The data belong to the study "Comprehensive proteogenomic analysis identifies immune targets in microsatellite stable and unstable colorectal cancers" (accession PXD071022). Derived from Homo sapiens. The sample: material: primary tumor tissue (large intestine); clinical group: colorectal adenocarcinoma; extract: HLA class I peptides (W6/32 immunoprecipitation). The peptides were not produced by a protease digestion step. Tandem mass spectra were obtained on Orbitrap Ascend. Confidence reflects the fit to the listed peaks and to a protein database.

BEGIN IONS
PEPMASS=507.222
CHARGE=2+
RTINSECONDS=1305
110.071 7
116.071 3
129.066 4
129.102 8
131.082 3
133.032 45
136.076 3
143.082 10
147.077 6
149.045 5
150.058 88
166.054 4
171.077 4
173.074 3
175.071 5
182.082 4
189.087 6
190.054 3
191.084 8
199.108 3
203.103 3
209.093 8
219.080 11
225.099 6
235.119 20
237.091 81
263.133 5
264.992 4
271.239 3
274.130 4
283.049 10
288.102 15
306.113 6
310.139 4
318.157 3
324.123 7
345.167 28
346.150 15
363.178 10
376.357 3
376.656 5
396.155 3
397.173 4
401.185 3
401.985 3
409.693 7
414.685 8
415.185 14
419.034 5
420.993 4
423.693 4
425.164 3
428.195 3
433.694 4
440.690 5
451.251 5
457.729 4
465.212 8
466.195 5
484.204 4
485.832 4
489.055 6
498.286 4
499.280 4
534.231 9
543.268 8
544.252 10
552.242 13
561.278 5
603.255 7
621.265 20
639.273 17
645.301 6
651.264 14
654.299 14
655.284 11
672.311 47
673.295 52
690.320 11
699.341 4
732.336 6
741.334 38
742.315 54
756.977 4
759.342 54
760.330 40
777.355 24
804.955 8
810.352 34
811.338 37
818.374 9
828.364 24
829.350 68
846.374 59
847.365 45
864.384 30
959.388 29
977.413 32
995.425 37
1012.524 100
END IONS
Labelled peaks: imm. H at 110.07; int(SS-CO) at 147.08; y1 at 150.06; int(SS) at 175.07; int(PT) at 199.11; b2-NH3 at 209.09; y2-H2O at 219.08; int(PH) at 235.12; y2 at 237.09; y3-H2O at 306.11; y3 at 324.12; b3-H2O at 345.17; b3-NH3 at 346.15; b3 at 363.18; int(PTES) at 415.19; b8-H2O 2+ at 423.69; int(HPTE) at 465.21; b5-H2O at 543.27; b5-NH3 at 544.25; b5 at 561.28; y6 at 651.26; b6-H2O at 672.31; b6-NH3 at 673.30; b6 at 690.32; b7-H2O at 759.34; b7-NH3 at 760.33; b7 at 777.36; b8-H2O at 846.37; b8-NH3 at 847.37; b8 at 864.38
Putative peptide: QPHPTESSM
Conf.: 0.99
Mods: none
Cleavages seen: 5 of 8
Protein: Friend leukemia integration 1 transcription factor (FLI1, Q01543)
Protein's organism: Homo sapiens
Observed mass: 1012.429 Da
Residues the ladder does not order: Q1-H3, P4-T5